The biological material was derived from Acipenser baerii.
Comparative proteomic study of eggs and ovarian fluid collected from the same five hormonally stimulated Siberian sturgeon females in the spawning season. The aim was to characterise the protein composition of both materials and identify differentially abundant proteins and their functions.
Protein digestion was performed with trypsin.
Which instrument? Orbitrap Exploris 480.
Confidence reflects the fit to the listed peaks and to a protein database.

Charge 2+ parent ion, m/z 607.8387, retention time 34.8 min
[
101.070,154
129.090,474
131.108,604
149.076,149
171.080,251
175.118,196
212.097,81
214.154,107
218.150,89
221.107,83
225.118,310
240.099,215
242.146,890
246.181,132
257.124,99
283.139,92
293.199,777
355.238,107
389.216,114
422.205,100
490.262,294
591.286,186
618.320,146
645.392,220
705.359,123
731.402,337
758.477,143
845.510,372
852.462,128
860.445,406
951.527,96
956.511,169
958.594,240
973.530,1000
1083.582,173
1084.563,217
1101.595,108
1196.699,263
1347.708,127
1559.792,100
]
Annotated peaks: 218.150 -> y2 | 389.216 -> y4 | 490.262 -> y5 | 618.320 -> y6 | 731.402 -> y7 | 860.445 -> y8 | 973.530 -> y9 | 1101.595 -> y10 | 242.146 -> b2 | 355.238 -> b3 | 956.511 -> y9-NH3 | 1083.582 -> y10-H2O | 1084.563 -> y10-NH3 | 214.154 -> a2 | 101.070 -> Imm-Q
Best hit: IQLELQTGNKA [99%]
Modified residues: none; Calculated mass: 1213.6667 Da; Precursor mass error: -3.1 ppm; Observed mass: 1213.663 Da; Order not fixed by the main ion series: G8-N9, K10-A11